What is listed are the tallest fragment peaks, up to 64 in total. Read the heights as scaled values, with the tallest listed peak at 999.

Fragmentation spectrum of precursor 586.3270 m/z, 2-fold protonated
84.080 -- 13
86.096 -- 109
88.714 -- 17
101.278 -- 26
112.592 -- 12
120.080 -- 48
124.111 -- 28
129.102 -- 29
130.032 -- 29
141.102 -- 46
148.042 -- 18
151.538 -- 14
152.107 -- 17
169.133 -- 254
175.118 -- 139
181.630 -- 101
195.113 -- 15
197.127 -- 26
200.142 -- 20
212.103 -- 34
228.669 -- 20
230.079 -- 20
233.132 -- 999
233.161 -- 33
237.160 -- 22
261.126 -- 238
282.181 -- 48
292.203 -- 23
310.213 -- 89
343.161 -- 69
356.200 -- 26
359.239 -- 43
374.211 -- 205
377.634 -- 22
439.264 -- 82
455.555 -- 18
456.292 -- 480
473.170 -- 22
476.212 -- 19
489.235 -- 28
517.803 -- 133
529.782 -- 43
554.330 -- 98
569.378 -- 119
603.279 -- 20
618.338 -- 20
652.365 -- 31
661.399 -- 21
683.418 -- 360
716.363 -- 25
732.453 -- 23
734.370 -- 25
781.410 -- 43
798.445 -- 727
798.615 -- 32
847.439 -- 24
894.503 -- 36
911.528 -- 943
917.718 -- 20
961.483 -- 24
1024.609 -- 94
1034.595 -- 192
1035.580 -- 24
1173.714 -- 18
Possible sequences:
1) M(ox)ILDNLPALR | 99%
Monoisotopic mass: 1170.6431 Da
Error: -3.1 ppm
Matched intensity: 76%
Bond coverage: 8 of 9
Cleavage: one end was not made by the enzyme
Peak annotations: imm(L/I) = 86.096, y1 = 175.118, b2-CH4SO = 197.127, a2 = 233.132, b2 = 261.126, int LPA = 282.181, b3-CH4SO = 310.213, int LDN = 343.161, b3-H2O = 356.200, y3 = 359.239, b3 = 374.211, y4-NH3 = 439.264, y4 = 456.292, b4 = 489.235, prec-CH4SO++ = 554.330, y5 = 569.378, b5 = 603.279, b6-CH4SO = 652.365, y6 = 683.418, b6 = 716.363, y7 = 798.445, y8-NH3 = 894.503, y8 = 911.528, y9 = 1024.609

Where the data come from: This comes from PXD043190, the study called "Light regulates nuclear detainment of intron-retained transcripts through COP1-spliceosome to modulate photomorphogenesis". Biological source: Arabidopsis thaliana. The sample: genotype: DCS2 overexpression (YFP tag); treatment: immunoprecipitation bait DCS2 (YFP tag). Cleavage enzyme: trypsin. MS/MS on Orbitrap Fusion, fragmentation by HCD.